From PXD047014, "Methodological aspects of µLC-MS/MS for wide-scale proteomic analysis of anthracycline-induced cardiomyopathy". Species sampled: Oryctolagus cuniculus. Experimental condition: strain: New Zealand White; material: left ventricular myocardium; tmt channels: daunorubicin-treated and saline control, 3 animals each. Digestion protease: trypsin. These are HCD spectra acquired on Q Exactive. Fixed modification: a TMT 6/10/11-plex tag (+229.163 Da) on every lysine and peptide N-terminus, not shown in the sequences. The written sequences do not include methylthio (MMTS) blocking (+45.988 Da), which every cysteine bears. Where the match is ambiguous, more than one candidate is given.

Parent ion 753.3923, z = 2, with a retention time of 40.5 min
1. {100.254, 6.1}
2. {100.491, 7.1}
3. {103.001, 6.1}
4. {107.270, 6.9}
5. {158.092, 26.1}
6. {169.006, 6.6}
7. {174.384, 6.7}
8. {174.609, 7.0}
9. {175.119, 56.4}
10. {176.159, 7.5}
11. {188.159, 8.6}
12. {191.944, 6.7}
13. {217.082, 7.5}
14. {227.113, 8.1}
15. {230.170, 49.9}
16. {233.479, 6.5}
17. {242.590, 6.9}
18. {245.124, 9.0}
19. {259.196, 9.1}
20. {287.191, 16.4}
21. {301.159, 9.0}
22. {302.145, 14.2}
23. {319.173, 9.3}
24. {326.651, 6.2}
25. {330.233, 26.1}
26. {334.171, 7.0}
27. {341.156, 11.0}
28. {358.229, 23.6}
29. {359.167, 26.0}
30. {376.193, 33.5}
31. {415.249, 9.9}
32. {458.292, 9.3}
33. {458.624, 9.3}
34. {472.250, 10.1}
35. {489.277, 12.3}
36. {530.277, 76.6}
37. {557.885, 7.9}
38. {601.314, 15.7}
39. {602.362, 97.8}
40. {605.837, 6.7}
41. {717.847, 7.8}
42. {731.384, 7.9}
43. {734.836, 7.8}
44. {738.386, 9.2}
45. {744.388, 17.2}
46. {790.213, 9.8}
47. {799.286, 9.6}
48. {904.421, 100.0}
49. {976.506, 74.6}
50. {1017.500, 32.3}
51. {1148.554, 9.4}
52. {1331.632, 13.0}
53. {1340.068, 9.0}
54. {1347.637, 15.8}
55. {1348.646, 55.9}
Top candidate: GAGDASTDLIGGSR (0.99)
Modifications: only the fixed ones | Formula: C58[13C]4H105N18[15N]O24 | Precursor mass error: +1.1 ppm | Intensity explained: 72% | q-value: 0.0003 | Protein's organism: Oryctolagus cuniculus | Measured neutral mass: 1504.770 Da | Residues the ladder does not order: S6-D8, G12-S13
Assignments: 175.12 y1, 319.17 y3, 376.19 y4, 489.28 y5, 602.36 y6, 976.51 y10, 1148.55 y12, 287.19 b1, 358.23 b2, 415.25 b3, 530.28 b4, 601.31 b5, 904.42 b8, 1017.50 b9, 158.09 y1-NH3, 245.12 y2-NH3, 301.16 y3-H2O, 302.15 y3-NH3, 359.17 y4-NH3, 472.25 y5-NH3, 259.20 a1, 330.23 a2, 744.39 p-H2O++, 217.08 int TD, 230.17 cleaved tag